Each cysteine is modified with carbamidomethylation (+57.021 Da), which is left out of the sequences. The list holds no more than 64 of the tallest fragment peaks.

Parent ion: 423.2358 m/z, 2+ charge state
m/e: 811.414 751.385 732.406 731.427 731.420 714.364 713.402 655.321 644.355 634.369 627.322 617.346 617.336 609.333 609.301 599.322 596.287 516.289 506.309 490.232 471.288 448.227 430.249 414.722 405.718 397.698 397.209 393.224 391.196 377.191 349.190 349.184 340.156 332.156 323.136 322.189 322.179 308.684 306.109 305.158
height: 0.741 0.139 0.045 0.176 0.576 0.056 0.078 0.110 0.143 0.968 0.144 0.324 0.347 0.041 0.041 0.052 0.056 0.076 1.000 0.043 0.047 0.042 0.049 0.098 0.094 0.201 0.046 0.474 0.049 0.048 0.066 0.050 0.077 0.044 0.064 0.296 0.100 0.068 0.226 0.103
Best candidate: NPQLAFR (firm, 99%)
Modified residues: none | Calculated mass: 844.4555 Da | Precursor mass error: +1.8 ppm | Intensity explained: 53% | Bonds covered: 5 of 6 | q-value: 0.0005
Ion assignments: y2+ = 322.189 | y3+ = 393.224 | y4+ = 506.309 | y5+ = 634.369 | y6+ = 731.420 | y2-NH3+ = 305.158 | y5-NH3+ = 617.336 | b3-NH3+ = 323.136 | prec-NH3++ = 414.722

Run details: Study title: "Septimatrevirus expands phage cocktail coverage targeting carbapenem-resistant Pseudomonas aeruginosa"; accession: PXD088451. Protease: trypsin. Instrument used: timsTOF HT.